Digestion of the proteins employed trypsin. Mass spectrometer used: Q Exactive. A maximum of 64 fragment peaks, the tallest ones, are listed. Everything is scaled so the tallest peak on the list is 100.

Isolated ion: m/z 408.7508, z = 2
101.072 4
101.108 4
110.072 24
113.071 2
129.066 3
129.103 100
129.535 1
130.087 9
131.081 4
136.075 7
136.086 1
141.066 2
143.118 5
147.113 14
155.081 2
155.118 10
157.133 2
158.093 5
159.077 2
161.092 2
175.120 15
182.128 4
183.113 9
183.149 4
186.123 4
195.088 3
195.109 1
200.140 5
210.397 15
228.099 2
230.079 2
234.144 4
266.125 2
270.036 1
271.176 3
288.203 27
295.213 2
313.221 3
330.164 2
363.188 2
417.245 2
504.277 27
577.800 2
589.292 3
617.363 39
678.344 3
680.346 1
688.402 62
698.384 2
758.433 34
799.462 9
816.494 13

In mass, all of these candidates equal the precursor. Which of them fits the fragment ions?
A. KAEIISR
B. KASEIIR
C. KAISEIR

The answer is C, KAISEIR. Matches (b and y ions) = 4 for A, 5 for B and 8 for C.

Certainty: confident
Fragment matches: 688.402 [y6], 617.363 [y5], 504.277 [y4], 288.203 [y2], 175.120 [y1], 816.494 [precursor], 183.113 [b2-NH3], 200.140 [b2], 158.093 [y1-NH3], 101.108 [a1], 182.128 [b2-H2O], 313.221 [b3], 271.176 [y2-NH3], 330.164 [internal ISE], 295.213 [b3-H2O], 417.245 [y3]